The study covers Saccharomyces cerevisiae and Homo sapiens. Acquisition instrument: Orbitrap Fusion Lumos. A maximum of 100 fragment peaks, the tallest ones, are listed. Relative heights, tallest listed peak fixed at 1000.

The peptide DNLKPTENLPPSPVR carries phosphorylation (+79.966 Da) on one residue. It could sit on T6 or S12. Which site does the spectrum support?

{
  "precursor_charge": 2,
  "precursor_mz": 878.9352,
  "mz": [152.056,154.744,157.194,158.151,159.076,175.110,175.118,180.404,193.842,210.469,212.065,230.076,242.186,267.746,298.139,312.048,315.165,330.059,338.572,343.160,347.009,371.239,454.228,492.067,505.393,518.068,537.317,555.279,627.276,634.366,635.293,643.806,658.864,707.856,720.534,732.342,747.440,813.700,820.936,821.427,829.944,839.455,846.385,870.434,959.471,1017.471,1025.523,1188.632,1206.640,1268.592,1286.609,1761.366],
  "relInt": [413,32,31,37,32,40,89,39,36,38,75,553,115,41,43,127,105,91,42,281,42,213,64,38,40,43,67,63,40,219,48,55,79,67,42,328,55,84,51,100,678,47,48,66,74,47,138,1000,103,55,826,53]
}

S12 fits y6 at 732.342, y8 at 959.471 and b9 at 1025.523; the alternative, T6, fails to. The modification is assigned to S12: DNLKPTENLPPS(+79.97)PVR.

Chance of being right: 0.99
Labelled peaks: y11-H3PO4 (1188.632); y11 (1286.609); prec-H3PO4 2+ (829.944); b2 (230.076); y6 (732.342); b3 (343.160); y6-H3PO4 (634.366); y3 (371.239); b9 (1025.523); int. LK (242.186); a3 (315.165); y14 2+ (821.427); y1 (175.118); y12-H3PO4 2+ (658.864); b2-H2O (212.065); y8 (959.471); y5-H3PO4 (537.317); y12 2+ (707.856); b4-NH3 (454.228); int. PTENL (555.279); y11-H2O (1268.592); y11 2+ (643.806); y5 (635.293)